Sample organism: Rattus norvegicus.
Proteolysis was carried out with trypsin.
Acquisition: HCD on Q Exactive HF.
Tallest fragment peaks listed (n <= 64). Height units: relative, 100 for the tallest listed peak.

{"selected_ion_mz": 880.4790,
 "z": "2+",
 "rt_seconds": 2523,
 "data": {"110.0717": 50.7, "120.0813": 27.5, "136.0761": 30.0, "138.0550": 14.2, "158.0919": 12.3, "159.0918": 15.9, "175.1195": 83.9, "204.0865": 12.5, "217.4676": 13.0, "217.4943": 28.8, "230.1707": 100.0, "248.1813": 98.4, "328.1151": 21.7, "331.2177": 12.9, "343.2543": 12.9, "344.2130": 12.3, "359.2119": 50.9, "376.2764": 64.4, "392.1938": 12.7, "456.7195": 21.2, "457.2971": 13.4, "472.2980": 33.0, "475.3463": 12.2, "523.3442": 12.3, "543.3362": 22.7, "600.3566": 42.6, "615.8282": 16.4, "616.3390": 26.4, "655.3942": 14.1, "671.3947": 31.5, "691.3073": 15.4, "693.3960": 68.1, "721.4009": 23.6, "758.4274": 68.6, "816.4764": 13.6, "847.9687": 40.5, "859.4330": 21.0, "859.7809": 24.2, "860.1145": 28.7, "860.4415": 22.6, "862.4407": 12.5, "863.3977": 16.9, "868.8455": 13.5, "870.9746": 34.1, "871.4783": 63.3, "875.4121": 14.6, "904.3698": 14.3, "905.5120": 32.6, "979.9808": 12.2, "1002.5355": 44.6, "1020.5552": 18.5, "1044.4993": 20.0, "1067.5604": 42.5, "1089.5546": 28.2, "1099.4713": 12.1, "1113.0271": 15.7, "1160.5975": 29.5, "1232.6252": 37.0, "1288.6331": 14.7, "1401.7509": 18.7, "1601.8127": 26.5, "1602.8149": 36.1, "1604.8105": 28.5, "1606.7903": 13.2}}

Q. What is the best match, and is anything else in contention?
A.
#1 [TMT6plex]-ELQASPPDLYIER (high)

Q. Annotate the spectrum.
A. Imm-Y at 136.0761, y1-NH3 at 158.0919, y1 at 175.1195, intact tag at 230.1707, a1 at 331.2177, b1 at 359.2119, b2 at 472.2980, b3 at 600.3566, b4 at 671.3947, y5 at 693.3960, b5 at 758.4274, precursor-H2O++ at 871.4783, y8 at 1002.5355, b8 at 1067.5604, y9 at 1089.5546, y10 at 1160.5975, y12 at 1401.7509

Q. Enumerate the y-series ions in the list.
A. y1, y5, y8, y9, y10 and y12.

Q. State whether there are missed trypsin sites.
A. No.